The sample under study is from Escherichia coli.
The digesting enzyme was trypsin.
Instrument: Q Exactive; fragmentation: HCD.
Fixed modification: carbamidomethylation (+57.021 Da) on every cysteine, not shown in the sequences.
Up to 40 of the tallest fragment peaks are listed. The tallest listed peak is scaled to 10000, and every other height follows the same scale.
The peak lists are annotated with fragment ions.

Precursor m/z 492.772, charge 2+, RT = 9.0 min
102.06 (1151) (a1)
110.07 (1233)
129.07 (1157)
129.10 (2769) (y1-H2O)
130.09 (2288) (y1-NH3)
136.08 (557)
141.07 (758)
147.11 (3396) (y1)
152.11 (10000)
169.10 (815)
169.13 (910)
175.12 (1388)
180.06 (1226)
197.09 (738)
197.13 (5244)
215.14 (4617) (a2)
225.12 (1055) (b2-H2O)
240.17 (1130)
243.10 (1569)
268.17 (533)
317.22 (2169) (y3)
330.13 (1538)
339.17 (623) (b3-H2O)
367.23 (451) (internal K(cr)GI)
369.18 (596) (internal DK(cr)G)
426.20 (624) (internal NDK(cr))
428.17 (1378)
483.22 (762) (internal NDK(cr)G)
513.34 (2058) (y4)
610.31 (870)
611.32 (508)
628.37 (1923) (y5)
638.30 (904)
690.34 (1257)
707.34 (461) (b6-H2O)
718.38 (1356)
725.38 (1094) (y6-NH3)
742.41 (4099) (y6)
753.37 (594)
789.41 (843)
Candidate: ELNDK(cr)GIK
Est. probability: 99%
Modifications: crotonylation on K5; Elemental formula: C43H73N11O15; Theoretical neutral mass: 983.5288 Da; Cleavages seen: 5 of 7; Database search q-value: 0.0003; Taxon: Escherichia coli; Order not fixed by the main ion series: E1-L2, G6-I7